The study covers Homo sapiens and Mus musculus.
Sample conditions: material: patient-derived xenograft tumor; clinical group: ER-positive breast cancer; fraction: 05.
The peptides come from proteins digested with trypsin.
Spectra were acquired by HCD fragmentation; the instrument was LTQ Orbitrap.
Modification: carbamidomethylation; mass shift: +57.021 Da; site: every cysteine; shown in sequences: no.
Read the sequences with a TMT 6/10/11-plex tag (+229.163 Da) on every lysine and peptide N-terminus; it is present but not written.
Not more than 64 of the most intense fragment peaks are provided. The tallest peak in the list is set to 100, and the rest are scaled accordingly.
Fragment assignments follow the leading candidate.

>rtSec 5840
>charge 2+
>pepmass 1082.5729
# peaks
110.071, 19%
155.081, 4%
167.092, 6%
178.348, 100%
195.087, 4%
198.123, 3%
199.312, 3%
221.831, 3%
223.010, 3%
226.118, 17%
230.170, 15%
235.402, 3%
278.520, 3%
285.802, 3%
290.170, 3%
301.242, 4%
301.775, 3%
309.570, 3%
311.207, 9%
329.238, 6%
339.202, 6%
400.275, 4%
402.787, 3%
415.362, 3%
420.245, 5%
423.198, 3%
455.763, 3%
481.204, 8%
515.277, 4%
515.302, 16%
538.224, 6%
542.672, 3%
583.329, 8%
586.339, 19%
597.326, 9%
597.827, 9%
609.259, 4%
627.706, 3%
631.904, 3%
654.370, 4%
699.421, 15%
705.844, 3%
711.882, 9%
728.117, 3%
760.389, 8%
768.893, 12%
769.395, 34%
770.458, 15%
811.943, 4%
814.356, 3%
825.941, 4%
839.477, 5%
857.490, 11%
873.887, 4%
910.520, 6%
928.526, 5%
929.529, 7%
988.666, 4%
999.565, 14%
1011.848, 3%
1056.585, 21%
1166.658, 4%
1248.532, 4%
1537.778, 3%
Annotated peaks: {"110.07": "H immonium", "226.12": "int(PGA)", "230.17": "whole tag", "290.17": "y3", "301.24": "a1", "329.24": "b1", "339.20": "int(LPGA)", "400.28": "b2", "423.20": "int(GHLD)", "481.20": "int(HLDD)", "515.28": "y6", "515.30": "b3", "586.34": "b4", "597.33": "b11 2+", "597.83": "b11 2+ iso1", "699.42": "b5", "768.89": "b14 2+", "770.46": "b6", "839.48": "b7-H2O", "857.49": "b7", "910.52": "b8-H2O", "928.53": "b8", "999.57": "b9", "1056.59": "b10"}
Ranked matches:
#1 VADALASAAGHLDDLPGALSA - 0.99
Mods: only the fixed ones | Calculated mass: 2163.1375 Da | Precursor mass error: -2.9 ppm | Share of listed intensity explained: 46% | Bonds covered: 14 of 20 | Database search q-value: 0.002 | Protein: Hemoglobin subunit alpha (Hba, P01942) | Location: 63-83 | Protein's organism: Mus musculus